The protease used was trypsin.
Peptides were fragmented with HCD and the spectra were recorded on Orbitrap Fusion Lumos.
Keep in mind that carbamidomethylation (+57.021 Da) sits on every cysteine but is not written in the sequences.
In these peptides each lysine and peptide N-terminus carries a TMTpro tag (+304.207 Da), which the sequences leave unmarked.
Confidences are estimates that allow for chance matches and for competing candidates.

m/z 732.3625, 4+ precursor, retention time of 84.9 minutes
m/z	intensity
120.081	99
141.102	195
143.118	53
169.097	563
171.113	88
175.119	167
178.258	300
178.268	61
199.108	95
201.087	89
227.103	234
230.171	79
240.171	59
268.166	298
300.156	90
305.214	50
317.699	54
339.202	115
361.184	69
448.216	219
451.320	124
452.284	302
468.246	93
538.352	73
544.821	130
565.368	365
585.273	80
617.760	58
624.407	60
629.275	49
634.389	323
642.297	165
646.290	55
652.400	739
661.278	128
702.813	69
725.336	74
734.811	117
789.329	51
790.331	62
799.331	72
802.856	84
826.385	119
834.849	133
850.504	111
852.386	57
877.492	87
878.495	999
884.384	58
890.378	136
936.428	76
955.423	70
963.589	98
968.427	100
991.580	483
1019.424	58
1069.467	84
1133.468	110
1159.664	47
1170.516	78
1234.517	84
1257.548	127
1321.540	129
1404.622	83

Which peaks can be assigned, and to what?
{"175.119": "y1 +R", "361.184": "y3 +AD", "448.216": "y4 +S", "585.273": "y5 +H", "642.297": "y6 +G", "789.329": "y7 +M(+15.99)", "890.378": "y8 +T", "1019.424": "y9 +E", "1133.468": "y10 +N", "1234.517": "y11 +T", "617.760": "y11(2+)", "1321.540": "y12 +S", "661.278": "y12(2+)", "734.811": "y13(2+) +F", "799.331": "y14(2+) +E", "834.849": "y15(2+) +A", "884.384": "y16(2+) +V", "968.427": "y18(2+) +PA", "452.284": "b1 +F", "565.368": "b2 +L", "652.400": "b3 +S", "878.495": "b5 +PE", "991.580": "b6 +L", "1159.664": "b8 +PA", "725.336": "y7-64", "826.385": "y8-64", "955.423": "y9-64", "1069.467": "y10-64", "1170.516": "y11-64", "1257.548": "y12-64", "629.275": "y12-64(2+)", "1404.622": "y13-64", "702.813": "y13-64(2+)", "790.331": "y14-18(2+)", "802.856": "y15-64(2+)", "852.386": "y16-64(2+)", "936.428": "y18-64(2+)", "634.389": "b3-18", "624.407": "a3", "850.504": "a5", "963.589": "a6", "141.102": "int PA-28", "143.118": "int AV-28", "169.097": "int PA", "171.113": "int AV", "199.108": "int PE-28", "201.087": "int AE", "227.103": "int PE", "268.166": "int PAV", "300.156": "int VAE", "339.202": "int PAVA", "468.246": "int PAVAE", "120.081": "immonium F", "305.214": "whole tag"}

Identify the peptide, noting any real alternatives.
FLSPELPAVAEFSTNETM(+15.99)GHSADR
Conf.: 99%

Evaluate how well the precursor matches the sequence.
The calculated m/z equals 732.3608; accordingly, the error equals +2.4 ppm.

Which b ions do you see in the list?
b1, b2, b3, b5, b6 and b8.

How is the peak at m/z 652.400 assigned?
That peak, m/z 652.400, is b3: the first 3 residues (FLS), charge 1+.

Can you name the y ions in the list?
y1, y3, y4, y5, y6, y7, y8, y9, y10, y11, y12, y13, y14, y15, y16 and y18.